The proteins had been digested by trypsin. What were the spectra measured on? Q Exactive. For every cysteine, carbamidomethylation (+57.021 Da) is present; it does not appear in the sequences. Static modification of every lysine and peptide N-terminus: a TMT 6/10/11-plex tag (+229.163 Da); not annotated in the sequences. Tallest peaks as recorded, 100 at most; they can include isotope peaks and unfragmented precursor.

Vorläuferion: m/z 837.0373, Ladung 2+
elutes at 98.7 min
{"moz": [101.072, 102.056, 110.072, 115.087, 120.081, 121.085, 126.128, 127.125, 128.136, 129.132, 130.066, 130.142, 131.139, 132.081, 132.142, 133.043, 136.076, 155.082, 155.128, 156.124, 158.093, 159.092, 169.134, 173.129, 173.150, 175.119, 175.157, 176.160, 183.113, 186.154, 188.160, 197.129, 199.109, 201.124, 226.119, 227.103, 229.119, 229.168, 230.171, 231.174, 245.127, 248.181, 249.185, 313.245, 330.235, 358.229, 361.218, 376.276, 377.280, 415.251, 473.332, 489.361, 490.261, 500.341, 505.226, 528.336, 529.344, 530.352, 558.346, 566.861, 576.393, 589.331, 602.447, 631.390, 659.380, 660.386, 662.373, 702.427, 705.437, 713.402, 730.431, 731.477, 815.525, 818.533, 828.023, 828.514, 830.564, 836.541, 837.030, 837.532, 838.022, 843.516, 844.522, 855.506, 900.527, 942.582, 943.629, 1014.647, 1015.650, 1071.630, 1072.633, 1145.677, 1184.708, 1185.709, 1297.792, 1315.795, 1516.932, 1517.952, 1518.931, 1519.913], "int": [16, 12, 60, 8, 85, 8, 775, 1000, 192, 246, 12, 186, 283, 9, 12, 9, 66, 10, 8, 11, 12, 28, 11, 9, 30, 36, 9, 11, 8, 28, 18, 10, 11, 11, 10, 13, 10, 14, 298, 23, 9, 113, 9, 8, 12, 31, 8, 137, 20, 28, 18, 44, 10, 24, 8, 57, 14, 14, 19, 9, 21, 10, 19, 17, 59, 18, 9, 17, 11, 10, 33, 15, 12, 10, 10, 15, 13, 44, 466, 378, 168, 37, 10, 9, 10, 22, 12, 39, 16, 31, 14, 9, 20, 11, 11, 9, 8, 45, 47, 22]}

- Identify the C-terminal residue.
  That is lysine (K).

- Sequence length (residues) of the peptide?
  Number of residues: 10.

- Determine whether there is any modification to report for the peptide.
  The answer is no.

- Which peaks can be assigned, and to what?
  E immonium 102.06
reporter ion 126.13
reporter ion 127.13
reporter ion 128.14
reporter ion 129.13
reporter ion 130.14
reporter ion 131.14
reporter ion isotope 132.14
C(cam) immonium 133.04
whole tag 230.17
whole tag isotope 231.17
y1 376.28
y1 isotope 377.28
y2 489.36
y3 602.45
a4 702.43
b4-NH3 713.40
b4 730.43
y4 731.48
prec-H2O²⁺ 828.02
prec-NH3²⁺ 828.51
y5 830.56
prec²⁺ 837.03
prec²⁺ isotope 837.53
b5 843.52
b5 isotope 844.52
b6 942.58
y6 943.63
b7 1071.63
b7 isotope 1072.63
b8 1184.71
b8 isotope 1185.71
b9 1297.79

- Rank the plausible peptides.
  ALCRLVELLK (prob. 0.98)

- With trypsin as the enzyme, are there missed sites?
  Yes, 1; the enzyme did not cut after R4.

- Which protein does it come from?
  WASH complex subunit 4 (WASHC4, A0A3Q1MJ20), residues 476 to 485.

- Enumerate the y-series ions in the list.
  y1, y2, y3, y4, y5 and y6.

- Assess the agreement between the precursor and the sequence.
  The error is +7.5 ppm, given a calculated m/z of 837.0310.